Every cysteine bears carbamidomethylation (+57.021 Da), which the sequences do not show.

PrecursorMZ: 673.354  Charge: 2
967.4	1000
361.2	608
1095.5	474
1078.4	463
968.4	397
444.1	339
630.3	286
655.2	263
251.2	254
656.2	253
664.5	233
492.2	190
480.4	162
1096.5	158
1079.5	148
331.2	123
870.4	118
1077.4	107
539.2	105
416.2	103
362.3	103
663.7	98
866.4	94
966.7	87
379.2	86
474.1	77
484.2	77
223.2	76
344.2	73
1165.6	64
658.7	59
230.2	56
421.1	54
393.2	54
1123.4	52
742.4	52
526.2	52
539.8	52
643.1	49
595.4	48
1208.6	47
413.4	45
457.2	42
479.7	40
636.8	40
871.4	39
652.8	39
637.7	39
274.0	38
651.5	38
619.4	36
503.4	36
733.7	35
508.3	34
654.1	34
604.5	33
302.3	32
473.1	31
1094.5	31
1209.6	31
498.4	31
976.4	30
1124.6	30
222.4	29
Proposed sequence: HIQPGAFDALDR(+6) 99%
Cleavages seen: 8 of 11
Protein match: Vasorin (Vasn, Q9CZT5)
Organism: Mus musculus
Precursor neutral mass: 1344.693 Da
Assigned peaks: {"967.4": "y_9", "361.2": "b_3-H2O", "1095.5": "y_10", "1078.4": "y_10-NH3", "968.4": "y_9 iso1", "251.2": "b_2", "664.5": "precursor-H2O 2+", "480.4": "y_4", "1096.5": "y_10 iso1", "1079.5": "y_10-NH3 iso1", "870.4": "y_8", "1077.4": "y_10-H2O", "539.2": "y_10-H2O 2+", "362.3": "b_3-H2O iso1", "866.4": "b_8", "379.2": "b_3", "484.2": "y_9 2+", "223.2": "a_2", "1165.6": "b_11", "742.4": "y_6", "595.4": "y_5", "1208.6": "y_11", "871.4": "y_8 iso1", "604.5": "b_6", "1209.6": "y_11 iso1"}

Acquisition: The sample is from Mus musculus. Sample conditions: strain: TtT/GF; material: cultured cells; silac mix: vehicle (light) and SB431542 TGFβ receptor I inhibitor (heavy); fraction: fraction 6. For digestion, trypsin was used. The spectra were recorded on LTQ Orbitrap. Fragment m/z values are accurate only to about 0.5.